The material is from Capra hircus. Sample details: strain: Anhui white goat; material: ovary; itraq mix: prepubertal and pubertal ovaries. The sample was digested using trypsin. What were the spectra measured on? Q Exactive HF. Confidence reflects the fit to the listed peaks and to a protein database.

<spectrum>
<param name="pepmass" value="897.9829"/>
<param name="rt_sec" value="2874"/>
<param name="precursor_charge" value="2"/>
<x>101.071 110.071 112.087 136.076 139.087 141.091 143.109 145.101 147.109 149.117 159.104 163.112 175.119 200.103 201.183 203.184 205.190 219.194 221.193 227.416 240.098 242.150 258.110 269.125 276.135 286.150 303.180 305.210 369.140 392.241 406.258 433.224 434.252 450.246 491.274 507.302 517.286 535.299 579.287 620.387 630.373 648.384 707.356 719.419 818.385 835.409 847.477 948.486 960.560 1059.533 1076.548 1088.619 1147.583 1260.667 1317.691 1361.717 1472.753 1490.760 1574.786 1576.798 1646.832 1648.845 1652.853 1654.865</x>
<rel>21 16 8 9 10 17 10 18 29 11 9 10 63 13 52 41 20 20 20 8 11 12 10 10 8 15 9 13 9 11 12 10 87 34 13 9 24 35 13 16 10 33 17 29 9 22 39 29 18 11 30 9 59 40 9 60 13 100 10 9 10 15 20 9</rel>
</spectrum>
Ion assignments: {"Imm-Q": 101.071, "Imm-R-NH3": 112.087, "y(1)": 175.119, "internal AQ": 200.103, "internal QE-H2O": 240.098, "internal QL": 242.150, "internal QE": 258.110, "internal FQ": 276.135, "y(2)-NH3": 286.150, "y(2)": 303.180, "cleaved tag": 305.210, "a(1)": 406.258, "y(3)-NH3": 433.224, "b(1)": 434.252, "y(3)": 450.246, "a(2)": 507.302, "b(2)-H2O": 517.286, "b(2)": 535.299, "y(4)": 579.287, "a(3)": 620.387, "b(3)-H2O": 630.373, "b(3)": 648.384, "y(5)": 707.356, "b(4)": 719.419, "y(6)-NH3": 818.385, "y(6)": 835.409, "b(5)": 847.477, "y(7)": 948.486, "b(6)": 960.560, "y(8)-NH3": 1059.533, "y(8)": 1076.548, "b(7)": 1088.619, "y(9)": 1147.583, "y(10)": 1260.667, "y(11)": 1361.717}
Hits:
  (itraq8)-ETLAQLQQEFQR (almost certain, 99%)
Molecular formula: C71[13C]7H127N22[15N]O25
Precursor error: -3.7 ppm
Share of listed intensity explained: 61%
Bond coverage: 11 of 11
Observed mass: 1793.951 Da
Residues whose order the peaks leave open: none